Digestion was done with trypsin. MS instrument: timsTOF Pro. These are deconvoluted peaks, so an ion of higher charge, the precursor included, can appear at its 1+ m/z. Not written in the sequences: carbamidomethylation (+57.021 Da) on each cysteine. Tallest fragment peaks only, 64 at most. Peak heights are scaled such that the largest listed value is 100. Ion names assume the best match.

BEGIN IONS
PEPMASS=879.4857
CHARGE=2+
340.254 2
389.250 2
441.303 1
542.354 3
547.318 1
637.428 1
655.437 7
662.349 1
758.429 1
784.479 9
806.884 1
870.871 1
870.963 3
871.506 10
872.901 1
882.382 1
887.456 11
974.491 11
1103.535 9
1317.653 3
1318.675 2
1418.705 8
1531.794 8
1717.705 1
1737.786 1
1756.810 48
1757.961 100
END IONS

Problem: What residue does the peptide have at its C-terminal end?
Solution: R = arginine.

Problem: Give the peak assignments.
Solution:
389.250: y3
547.318: y5
662.349: y6
887.456: y8
974.491: y9
1103.535: y10
1317.653: y11
1418.705: y12
1531.794: y13
340.254: b3
441.303: b4
655.437: b5
784.479: b6
871.506: b7
637.428: b5-H2O
870.963: prec-NH3++
1757.961: prec
542.354: int(LITK(hib))

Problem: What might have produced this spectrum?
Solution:
1) ILITK(hib)ESPQDSAITR - probable

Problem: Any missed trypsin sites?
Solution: No site was missed.